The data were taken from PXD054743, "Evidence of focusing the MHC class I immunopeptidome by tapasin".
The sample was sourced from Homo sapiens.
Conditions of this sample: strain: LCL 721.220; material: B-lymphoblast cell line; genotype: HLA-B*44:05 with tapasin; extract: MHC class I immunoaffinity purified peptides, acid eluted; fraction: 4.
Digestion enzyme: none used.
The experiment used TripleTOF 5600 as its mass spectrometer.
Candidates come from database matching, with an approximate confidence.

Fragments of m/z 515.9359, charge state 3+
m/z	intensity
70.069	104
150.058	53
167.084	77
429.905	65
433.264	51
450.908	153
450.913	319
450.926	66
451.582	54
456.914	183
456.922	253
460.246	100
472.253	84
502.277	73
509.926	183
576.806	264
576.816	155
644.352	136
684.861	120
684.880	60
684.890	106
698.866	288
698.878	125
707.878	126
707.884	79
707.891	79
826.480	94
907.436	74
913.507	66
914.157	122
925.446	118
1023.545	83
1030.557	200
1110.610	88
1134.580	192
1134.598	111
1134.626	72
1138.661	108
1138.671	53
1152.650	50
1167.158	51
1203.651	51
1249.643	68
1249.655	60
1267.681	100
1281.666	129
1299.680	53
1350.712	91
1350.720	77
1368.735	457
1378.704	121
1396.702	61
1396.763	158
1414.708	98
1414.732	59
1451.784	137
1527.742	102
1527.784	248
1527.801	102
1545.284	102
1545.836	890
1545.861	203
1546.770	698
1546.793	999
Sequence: EEQRPERVKPFM
Chance of being right: 90%
Modifications: none; Elemental formula: C67H108N20O20S; Calculated monoisotopic mass: 1544.7769 Da; Error: +5.8 ppm; Intensity explained: 16%; Cleavages seen: 6 of 11; Protein match: Translationally-controlled tumor protein (TPT1, P13693); Position in protein: 104-115; Species: Homo sapiens; Measured neutral mass: 1544.786 Da
Interpreted peaks:
70.069	104	?
150.058	53	y_1+
167.084	77	?
429.905	65	y_10+++
433.264	51	?
450.908	153	?
450.913	319	?
450.926	66	?
451.582	54	?
456.914	183	?
456.922	253	?
460.246	100	?
472.253	84	?
502.277	73	y_8++
509.926	183	prec-H2O+++
576.806	264	b_9++
576.816	155	?
644.352	136	y_10++
684.861	120	?
684.880	60	?
684.890	106	?
698.866	288	b_11++
698.878	125	?
707.878	126	?
707.884	79	?
707.891	79	?
826.480	94	?
907.436	74	b_7-H2O+
913.507	66	?
914.157	122	?
925.446	118	b_7+
1023.545	83	?
1030.557	200	?
1110.610	88	?
1134.580	192	?
1134.598	111	b_9-H2O+
1134.626	72	?
1138.661	108	?
1138.671	53	?
1152.650	50	?
1167.158	51	?
1203.651	51	?
1249.643	68	?
1249.655	60	b_10+
1267.681	100	?
1281.666	129	?
1299.680	53	?
1350.712	91	?
1350.720	77	?
1368.735	457	?
1378.704	121	b_11-H2O+
1396.702	61	?
1396.763	158	?
1414.708	98	?
1414.732	59	?
1451.784	137	?
1527.742	102	?
1527.784	248	?
1527.801	102	?
1545.284	102	?
1545.836	890	?
1545.861	203	?
1546.770	698	?
1546.793	999	?